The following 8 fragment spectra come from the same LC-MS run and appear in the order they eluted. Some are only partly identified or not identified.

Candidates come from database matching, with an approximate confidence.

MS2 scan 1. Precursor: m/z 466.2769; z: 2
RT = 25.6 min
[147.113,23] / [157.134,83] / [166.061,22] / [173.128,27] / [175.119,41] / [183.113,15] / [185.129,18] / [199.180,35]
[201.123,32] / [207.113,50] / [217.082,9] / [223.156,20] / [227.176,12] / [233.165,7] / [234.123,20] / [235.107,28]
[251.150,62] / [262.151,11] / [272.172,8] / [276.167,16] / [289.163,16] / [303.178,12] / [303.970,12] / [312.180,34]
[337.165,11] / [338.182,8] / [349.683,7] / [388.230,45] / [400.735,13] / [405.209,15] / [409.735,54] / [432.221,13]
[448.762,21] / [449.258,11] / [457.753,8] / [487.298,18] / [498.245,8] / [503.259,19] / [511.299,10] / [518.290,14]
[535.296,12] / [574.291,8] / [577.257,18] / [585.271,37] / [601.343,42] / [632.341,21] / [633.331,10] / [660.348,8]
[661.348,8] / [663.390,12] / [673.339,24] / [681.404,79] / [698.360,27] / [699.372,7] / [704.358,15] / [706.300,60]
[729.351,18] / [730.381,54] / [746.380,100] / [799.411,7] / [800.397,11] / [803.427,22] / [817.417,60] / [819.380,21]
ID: LHGLGLGHK [high]
PTMs: none | Molecular formula: C42H70N14O10 | Observed mass: 930.539 Da | Order not shown by the fragments: G3-L4, G5-H8
Ion assignments: 147.113 -> y1, 223.156 -> a2, 251.150 -> b2, 409.735 -> y8^2, 511.299 -> y5, 681.404 -> y7

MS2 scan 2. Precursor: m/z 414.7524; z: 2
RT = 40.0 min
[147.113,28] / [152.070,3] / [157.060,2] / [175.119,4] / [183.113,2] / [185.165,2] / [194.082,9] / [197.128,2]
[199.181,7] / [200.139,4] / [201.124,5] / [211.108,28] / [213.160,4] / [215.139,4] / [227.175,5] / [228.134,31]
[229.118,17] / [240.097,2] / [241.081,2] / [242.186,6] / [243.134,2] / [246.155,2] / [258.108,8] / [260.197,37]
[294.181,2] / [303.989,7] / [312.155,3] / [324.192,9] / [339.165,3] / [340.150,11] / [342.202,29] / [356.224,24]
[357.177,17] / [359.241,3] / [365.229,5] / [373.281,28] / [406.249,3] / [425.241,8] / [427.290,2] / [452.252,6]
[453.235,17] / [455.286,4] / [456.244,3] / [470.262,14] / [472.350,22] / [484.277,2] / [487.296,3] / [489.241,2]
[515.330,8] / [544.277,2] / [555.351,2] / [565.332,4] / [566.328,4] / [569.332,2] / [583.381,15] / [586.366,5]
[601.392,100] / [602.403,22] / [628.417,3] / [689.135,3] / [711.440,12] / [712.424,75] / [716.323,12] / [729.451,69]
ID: EQVILAR [very low]; ELVQIAR [very low]
The fragments do not clearly separate these candidates.
Observed mass: 827.490 Da
Ion assignments (first sequence): 175.119 -> y1, 240.097 -> b2-H2O, 241.081 -> b2-NH3, 246.155 -> y2, 258.108 -> b2, 339.165 -> b3-H2O, 340.150 -> b3-NH3, 357.177 -> b3, 359.241 -> y3, 452.252 -> b4-H2O, 453.235 -> b4-NH3, 470.262 -> b4, 565.332 -> b5-H2O

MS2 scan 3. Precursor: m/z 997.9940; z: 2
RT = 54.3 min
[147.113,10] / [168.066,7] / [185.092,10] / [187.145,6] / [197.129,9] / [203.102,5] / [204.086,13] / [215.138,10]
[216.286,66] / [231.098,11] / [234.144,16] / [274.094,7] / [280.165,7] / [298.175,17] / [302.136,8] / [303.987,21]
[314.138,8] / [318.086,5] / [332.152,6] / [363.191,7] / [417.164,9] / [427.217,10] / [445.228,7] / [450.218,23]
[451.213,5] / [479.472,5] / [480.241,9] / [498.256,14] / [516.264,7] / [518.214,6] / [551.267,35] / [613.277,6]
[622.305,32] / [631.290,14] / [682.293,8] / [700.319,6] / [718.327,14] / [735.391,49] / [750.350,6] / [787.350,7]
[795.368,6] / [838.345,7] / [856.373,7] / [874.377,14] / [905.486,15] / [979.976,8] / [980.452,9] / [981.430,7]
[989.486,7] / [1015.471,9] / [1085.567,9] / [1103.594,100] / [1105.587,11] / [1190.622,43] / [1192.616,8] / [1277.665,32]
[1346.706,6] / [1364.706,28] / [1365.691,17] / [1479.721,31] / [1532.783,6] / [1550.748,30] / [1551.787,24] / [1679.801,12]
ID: LTTEADSSSPTGILATSESK [high]
PTMs: none | Molecular formula: C82H139N21O36 | Protein: Shootin-1 (SHTN1, A0A3Q1MCX8) | Observed mass: 1993.973 Da | Order not shown by the fragments: L1-T2, P10-T11, G12-I13
Ion assignments: 147.113 -> y1, 185.092 -> SP internal, 187.145 -> a2, 197.129 -> b2-H2O, 203.102 -> TT internal, 215.138 -> b2, 231.098 -> TE internal, 234.144 -> y2, 298.175 -> b3-H2O, 302.136 -> TEA internal, 363.191 -> y3, 417.164 -> TEAD internal, 427.217 -> b4-H2O, 445.228 -> b4, 450.218 -> y4, 498.256 -> b5-H2O, 516.264 -> b5, 551.267 -> y5, 613.277 -> b6-H2O, 622.305 -> y6, 631.290 -> b6, 700.319 -> b7-H2O, 718.327 -> b7, 735.391 -> y7, 787.350 -> b8-H2O, 874.377 -> b9-H2O, 905.486 -> y9, 989.486 -> p-NH3^2, 1085.567 -> y11-H2O, 1103.594 -> y11, 1190.622 -> y12, 1277.665 -> y13, 1346.706 -> y14-H2O, 1364.706 -> y14, 1479.721 -> y15, 1550.748 -> y16, 1679.801 -> y17

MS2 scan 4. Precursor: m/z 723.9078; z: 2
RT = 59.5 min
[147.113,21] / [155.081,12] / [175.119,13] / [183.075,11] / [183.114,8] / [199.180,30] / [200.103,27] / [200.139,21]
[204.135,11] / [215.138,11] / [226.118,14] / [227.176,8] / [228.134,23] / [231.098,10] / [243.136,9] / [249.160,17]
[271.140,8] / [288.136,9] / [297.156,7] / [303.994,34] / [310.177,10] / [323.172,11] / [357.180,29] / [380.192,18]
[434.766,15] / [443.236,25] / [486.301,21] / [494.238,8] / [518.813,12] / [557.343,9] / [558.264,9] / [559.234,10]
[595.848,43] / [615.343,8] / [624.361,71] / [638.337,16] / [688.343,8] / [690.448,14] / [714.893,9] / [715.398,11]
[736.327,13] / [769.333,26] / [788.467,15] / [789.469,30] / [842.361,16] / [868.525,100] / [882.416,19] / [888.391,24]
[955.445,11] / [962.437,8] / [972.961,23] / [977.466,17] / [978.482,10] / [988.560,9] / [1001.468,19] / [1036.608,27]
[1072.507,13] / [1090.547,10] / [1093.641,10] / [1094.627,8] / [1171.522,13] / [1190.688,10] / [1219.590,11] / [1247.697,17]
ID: AQGPGPAPTLAPLTR [high]
PTMs: none | Molecular formula: C64H107N19O19 | Protein: Transmembrane prolyl 4-hydroxylase (P4HTM, Q1RMK7) | Observed mass: 1445.801 Da | Order not shown by the fragments: A1-Q2, P6-A7, P8-L10, P12-T14
Ion assignments: 175.119 -> y1, 183.075 -> b2-NH3, 200.103 -> b2, 226.118 -> GPA internal, 323.172 -> PGPA internal, 434.766 -> y8^2, 486.301 -> y4, 518.813 -> y10^2, 557.343 -> y5, 595.848 -> y12^2, 615.343 -> y13-H2O^2, 624.361 -> y13^2, 714.893 -> p-H2O^2, 715.398 -> p-NH3^2, 868.525 -> y8, 1036.608 -> y10, 1093.641 -> y11, 1190.688 -> y12, 1247.697 -> y13

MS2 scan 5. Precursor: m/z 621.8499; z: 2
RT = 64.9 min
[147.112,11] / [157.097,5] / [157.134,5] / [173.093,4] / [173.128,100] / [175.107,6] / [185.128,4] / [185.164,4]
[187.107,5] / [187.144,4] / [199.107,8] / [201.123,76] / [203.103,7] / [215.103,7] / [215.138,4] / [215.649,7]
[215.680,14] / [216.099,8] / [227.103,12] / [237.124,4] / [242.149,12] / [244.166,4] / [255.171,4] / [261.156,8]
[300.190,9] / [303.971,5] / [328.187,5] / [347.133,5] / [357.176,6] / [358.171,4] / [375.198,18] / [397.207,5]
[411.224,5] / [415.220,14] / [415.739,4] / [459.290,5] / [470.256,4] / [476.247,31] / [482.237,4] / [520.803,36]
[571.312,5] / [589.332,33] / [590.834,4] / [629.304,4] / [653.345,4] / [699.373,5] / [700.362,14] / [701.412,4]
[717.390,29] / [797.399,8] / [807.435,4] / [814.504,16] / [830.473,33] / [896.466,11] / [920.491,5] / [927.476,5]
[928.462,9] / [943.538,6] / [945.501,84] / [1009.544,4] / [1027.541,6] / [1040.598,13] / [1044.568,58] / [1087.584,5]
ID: TTPELEIALQK [fairly high]
PTMs: none | Molecular formula: C55H95N13O19 | Protein: Elongator complex protein 1 (ELP1, E1BBQ3) | Observed mass: 1241.685 Da | Order not shown by the fragments: E6-I7, A8-Q10
Ion assignments: 147.112 -> y1, 175.107 -> a2, 203.103 -> b2, 459.290 -> y4, 520.803 -> y9^2, 701.412 -> y6, 814.504 -> y7, 943.538 -> y8, 1040.598 -> y9
Looks chimeric with: SLVDLQLTNNK, charge 2, m/z 622.85; its peaks: 201.123 -> b2, 261.156 -> y2, 300.190 -> b3, 375.198 -> y3, 415.220 -> b4, 476.247 -> y4, 589.332 -> y5, 717.390 -> y6, 830.473 -> y7, 945.501 -> y8, 1044.568 -> y9

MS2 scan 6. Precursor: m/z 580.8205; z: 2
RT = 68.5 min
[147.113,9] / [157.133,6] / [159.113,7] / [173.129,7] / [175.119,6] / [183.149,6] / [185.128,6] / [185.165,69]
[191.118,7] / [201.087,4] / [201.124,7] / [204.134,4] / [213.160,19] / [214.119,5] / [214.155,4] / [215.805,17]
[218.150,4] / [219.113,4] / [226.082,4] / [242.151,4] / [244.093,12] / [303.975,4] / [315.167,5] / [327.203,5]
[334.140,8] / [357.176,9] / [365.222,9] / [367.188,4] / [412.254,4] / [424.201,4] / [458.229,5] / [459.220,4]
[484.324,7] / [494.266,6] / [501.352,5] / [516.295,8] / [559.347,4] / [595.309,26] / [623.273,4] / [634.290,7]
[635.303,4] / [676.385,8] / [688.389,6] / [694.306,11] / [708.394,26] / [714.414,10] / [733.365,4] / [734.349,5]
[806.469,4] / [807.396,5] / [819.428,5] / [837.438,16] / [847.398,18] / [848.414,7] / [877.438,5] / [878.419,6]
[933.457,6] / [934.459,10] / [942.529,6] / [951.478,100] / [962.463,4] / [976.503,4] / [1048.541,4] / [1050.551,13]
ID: FADITEPLVR [fairly high]
PTMs: none | Molecular formula: C53H85N13O16 | Protein: Retrotransposon-like protein 1 (RTL1, Q52QI2) | Observed mass: 1159.626 Da | Order not shown by the fragments: F1-A2, T5-E6, P7-V9
Ion assignments: 175.119 -> y1, 191.118 -> a2, 219.113 -> b2, 334.140 -> b3, 484.324 -> y4, 714.414 -> y6, 942.529 -> y8
Looks chimeric with: EHPGVNVEALAEESMK, charge 3, m/z 580.62; its peaks: 147.113 -> y1, 623.273 -> y5, 634.290 -> b6, 694.306 -> y6, 733.365 -> b7, 807.396 -> y7

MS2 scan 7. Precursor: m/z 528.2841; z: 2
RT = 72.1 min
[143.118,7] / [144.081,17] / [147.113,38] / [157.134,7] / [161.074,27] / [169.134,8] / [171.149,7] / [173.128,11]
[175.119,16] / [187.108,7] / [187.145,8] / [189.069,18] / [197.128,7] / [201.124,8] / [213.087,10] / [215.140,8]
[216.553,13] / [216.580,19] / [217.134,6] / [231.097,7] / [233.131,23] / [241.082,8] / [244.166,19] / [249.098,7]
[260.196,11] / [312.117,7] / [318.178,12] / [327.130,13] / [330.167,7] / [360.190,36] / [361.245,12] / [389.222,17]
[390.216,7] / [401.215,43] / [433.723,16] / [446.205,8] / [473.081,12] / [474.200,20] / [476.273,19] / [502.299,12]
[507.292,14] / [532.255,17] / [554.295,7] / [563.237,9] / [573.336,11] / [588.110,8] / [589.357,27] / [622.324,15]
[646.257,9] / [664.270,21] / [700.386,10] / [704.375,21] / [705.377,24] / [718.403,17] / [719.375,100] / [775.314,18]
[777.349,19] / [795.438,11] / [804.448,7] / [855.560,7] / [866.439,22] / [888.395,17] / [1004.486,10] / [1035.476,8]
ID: M(ox)IQIYFPK [fairly high]
PTMs: oxidation on M1 | Molecular formula: C51H78N10O12S | Protein: Small ribosomal subunit protein mS22 (MRPS22, P82649) | Observed mass: 1054.554 Da | Order not shown by the fragments: M1-I2, Q3-I4, Y5-F6
Ion assignments: 147.113 -> y1, 197.128 -> b2-CH4SO, 233.131 -> a2, 244.166 -> y2, 554.295 -> y4, 795.438 -> y6

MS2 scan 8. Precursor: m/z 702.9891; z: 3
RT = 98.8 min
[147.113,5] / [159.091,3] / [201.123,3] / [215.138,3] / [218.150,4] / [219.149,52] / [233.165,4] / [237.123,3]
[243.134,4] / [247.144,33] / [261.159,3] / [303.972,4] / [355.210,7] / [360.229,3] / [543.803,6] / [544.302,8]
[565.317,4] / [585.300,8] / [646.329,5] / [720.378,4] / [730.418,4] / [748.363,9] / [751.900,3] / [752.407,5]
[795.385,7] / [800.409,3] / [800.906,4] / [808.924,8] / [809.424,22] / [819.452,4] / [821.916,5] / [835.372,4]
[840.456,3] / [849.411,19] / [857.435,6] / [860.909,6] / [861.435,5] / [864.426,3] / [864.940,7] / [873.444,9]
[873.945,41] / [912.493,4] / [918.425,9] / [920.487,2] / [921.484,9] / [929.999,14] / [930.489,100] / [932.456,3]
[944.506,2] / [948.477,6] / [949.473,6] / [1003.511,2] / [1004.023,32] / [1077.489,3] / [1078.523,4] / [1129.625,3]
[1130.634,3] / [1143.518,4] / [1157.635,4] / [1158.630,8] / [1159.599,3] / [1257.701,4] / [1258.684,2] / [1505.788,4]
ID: GDVDMSEVEHFMPILMEK [fairly high]
PTMs: none | Molecular formula: C91H143N21O30S3 | Protein: AP-1 complex subunit mu-1 (AP1M1, Q2KJ81) | Observed mass: 2105.945 Da | Order not shown by the fragments: G1-V3, S6-M12, P13-E17
Ion assignments: 147.113 -> y1, 730.418 -> y6, 795.385 -> y13^2, 860.909 -> y14^2, 918.425 -> y15^2
Looks chimeric with: VFLENVIRDAVTYTEHAK, charge 3, m/z 702.37; its peaks: 218.150 -> y2, 247.144 -> b2, 355.210 -> y3, 360.229 -> b3, 585.300 -> y5, 748.363 -> y6, 849.411 -> y7, 948.477 -> y8, 1157.635 -> b10

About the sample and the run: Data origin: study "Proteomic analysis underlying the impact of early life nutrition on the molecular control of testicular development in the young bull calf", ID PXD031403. In terms of species, the sample is from Bos taurus. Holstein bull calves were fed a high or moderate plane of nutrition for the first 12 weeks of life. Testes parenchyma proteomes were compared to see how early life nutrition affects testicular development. Recorded for this sample: material: testes parenchyma. Cleaved with trypsin. Instrument and fragmentation method: Q Exactive, HCD.